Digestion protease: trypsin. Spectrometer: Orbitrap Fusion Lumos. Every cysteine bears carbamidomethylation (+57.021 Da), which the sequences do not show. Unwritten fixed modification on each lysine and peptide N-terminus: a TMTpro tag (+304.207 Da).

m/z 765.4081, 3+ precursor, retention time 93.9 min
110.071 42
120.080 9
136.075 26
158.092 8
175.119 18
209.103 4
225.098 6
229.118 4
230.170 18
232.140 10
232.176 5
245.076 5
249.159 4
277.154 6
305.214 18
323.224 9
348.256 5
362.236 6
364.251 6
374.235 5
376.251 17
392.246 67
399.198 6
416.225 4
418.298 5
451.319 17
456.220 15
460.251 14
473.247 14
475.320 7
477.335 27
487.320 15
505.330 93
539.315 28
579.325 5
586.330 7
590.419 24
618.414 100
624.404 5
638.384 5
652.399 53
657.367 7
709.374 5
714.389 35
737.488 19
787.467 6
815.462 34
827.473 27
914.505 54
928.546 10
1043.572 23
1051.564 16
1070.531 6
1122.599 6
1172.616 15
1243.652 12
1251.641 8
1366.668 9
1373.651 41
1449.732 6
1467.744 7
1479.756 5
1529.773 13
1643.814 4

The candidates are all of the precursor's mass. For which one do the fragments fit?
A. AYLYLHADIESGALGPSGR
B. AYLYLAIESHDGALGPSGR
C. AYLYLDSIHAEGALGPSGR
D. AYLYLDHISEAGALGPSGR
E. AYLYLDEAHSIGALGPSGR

Answer: E, AYLYLDEAHSIGALGPSGR.

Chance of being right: 0.99
Labelled peaks:
immonium H	110.071
immonium Y	136.075
y1-NH3	158.092
y1	175.119
int(AH)	209.103
int(HS)	225.098
int(LD)	229.118
y2	232.140
int(DE)	245.076
int(YL-CO)	249.159
int(YL)	277.154
cleaved tag	305.214
a1	348.256
b1	376.251
y4-NH3	399.198
y4	416.225
y5-NH3	456.220
y5	473.247
b2	539.315
y6	586.330
a3	624.404
b3	652.399
y7	657.367
y8	714.389
a4	787.467
b4	815.462
y9	827.473
y10	914.505
b5	928.546
b6	1043.572
y11	1051.564
y12	1122.599
b7	1172.616
b8	1243.652
y13	1251.641
y14	1366.668
b10-H2O	1449.732
b10	1467.744
y15	1479.756